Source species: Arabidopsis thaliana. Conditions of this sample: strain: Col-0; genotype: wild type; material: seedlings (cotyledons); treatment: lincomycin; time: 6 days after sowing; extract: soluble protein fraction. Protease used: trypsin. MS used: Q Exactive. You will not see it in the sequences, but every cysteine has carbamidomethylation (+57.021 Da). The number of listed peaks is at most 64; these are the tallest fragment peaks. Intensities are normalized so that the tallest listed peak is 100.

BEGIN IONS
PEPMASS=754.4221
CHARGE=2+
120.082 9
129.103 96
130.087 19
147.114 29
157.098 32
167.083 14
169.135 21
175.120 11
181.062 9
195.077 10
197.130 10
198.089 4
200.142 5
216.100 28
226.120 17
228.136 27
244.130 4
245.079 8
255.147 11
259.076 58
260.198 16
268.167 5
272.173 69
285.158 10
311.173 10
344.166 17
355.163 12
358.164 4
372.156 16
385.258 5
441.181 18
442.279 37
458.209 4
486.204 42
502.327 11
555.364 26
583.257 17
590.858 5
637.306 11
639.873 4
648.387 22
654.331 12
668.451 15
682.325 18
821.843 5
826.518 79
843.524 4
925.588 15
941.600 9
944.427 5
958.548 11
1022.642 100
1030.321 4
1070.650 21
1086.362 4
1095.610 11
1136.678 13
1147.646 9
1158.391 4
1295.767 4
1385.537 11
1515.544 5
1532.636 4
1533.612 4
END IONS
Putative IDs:
#1 [-17.0265]-QM[+15.9949]INPVASILGIPR: firm
Chemical formula: C67H114N18O19S; Explained intensity: 55%
Identified fragments: 169.135 -> int. PV-CO, 175.120 -> y1, 195.077 -> b2-CH4SO, 197.130 -> int. PV, 200.142 -> int. IN-CO, 228.136 -> int. IN, 255.147 -> y2-NH3, 259.076 -> b2, 268.167 -> int. PVA, 272.173 -> y2, 311.173 -> int. NPV, 344.166 -> a3, 385.258 -> y3, 442.279 -> y4, 458.209 -> a4, 486.204 -> b4, 555.364 -> y5, 583.257 -> b5, 654.331 -> a6, 668.451 -> y6, 682.325 -> b6, 826.518 -> y8, 925.588 -> y9, 1022.642 -> y10, 1136.678 -> y11